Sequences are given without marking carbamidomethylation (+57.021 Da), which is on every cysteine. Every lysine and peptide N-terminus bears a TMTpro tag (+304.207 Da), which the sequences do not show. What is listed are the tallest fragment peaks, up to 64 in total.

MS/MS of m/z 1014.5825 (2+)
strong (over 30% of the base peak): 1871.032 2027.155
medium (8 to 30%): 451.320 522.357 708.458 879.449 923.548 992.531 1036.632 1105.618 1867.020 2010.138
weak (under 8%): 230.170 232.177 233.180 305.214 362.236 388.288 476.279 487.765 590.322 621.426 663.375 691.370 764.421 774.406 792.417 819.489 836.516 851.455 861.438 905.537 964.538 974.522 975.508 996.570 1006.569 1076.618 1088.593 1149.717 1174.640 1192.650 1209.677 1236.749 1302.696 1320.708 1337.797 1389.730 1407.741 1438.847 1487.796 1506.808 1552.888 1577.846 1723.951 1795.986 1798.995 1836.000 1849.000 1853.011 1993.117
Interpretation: GNNTTSLLSQSVAK [very high]
PTMs: only the fixed ones
Molecular formula: C74[13C]14H152N20[15N]4O29
Matched intensity: 52%
Cleavages seen: 13 of 13
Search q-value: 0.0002
Protein match: Cytochrome b-c1 complex subunit 2, mitochondrial (Uqcrc2, P32551)
Observed mass: 2027.150 Da
Stretches of unproven order: none
Annotation:
y1 +K: 451.320
y2 +A: 522.357
y3 +V: 621.426
y4 +S: 708.458
y5 +Q: 836.516
y6 +S: 923.548
y7 +L: 1036.632
y8 +L: 1149.717
y9 +S: 1236.749
y10 +T: 1337.797
y11 +T: 1438.847
y12 +N: 1552.888
b1 +G: 362.236
b2 +N: 476.279
b3 +N: 590.322
b4 +T: 691.370
b5 +T: 792.417
b6 +S: 879.449
b7 +L: 992.531
b8 +L: 1105.618
b9 +S: 1192.650
b10 +Q: 1320.708
b11 +S: 1407.741
b12 +V: 1506.808
b13 +A: 1577.846
y5-NH3: 819.489
y6-H2O: 905.537
b5-H2O: 774.406
b6-H2O: 861.438
b7-H2O: 974.522
b7-NH3: 975.508
b8-NH3: 1088.593
b9-H2O: 1174.640
b10-H2O: 1302.696
b11-H2O: 1389.730
a4: 663.375
a5: 764.421
a6: 851.455
a7: 964.538
intact tag: 305.214

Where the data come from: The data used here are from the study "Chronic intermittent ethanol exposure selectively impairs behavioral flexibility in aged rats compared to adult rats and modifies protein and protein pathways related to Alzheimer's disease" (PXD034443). The specimen is from Rattus norvegicus. The sample: material: hippocampus; time: aged (70 weeks old at start); tmt mix: ethanol gavage and water gavage rats; fraction: 10. Digestion enzyme: trypsin. For these measurements the instrument was Q Exactive HF.